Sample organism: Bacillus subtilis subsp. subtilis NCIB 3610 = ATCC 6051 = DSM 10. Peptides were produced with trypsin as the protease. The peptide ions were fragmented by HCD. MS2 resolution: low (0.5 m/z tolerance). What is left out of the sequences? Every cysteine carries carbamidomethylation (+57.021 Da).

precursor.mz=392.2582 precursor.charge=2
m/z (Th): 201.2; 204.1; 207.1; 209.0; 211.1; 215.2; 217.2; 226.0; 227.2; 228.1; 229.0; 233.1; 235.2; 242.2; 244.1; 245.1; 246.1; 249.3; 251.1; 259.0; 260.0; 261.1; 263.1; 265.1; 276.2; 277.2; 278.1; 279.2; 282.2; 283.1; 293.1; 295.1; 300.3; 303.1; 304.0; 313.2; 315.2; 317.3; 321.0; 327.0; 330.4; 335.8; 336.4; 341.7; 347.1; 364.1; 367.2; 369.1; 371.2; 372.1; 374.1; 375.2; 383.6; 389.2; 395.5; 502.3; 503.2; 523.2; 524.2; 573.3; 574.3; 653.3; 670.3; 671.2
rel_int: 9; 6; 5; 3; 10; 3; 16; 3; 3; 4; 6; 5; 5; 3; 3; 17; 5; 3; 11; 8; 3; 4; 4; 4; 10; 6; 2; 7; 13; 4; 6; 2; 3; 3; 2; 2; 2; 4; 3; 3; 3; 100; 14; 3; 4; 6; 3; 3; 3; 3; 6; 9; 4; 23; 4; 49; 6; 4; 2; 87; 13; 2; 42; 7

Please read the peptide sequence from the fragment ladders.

Precursor m/z 392.2582 at 2+ works out to 782.502 Da neutral mass.

For the y series, read from the C-terminus and start from water plus a proton (19.018):
y2 276.2: +257.2 = a gap (could be A + W, or C(+57.02) + P, or E + K/Q, or R + T, in either order)
y3 389.2: +113.0 = L/I
y4 502.3: +113.1 = L/I
y5 573.3: +71.0 = A
y6 670.3: +97.0 = P
Last y -> MH+ (whole peptide): 113.2 = L/I

b series, N-terminal residue first, counted from a proton (1.007):
b2 211.1: +210.1 = a gap (could be L/I + P, in either order)
b3 282.2: +71.1 = A

The steps fix LPALL<gap 257.2>, where a mass stands for residues that they leave open. L stands for leucine or isoleucine, which have the same mass.

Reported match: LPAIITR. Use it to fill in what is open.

TR weighs 257.149, for the gap of 257.2.
Whole peptide: calculated 782.501 Da, measured 782.502.

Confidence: 99%
Labelled peaks: b2 at 211.1, y2 at 276.2, b3 at 282.2, y6^2 at 335.8, y3-H2O at 371.2, y3 at 389.2, y4 at 502.3, y4+i at 503.2, y5 at 573.3, y5+i at 574.3, y6 at 670.3, y6+i at 671.2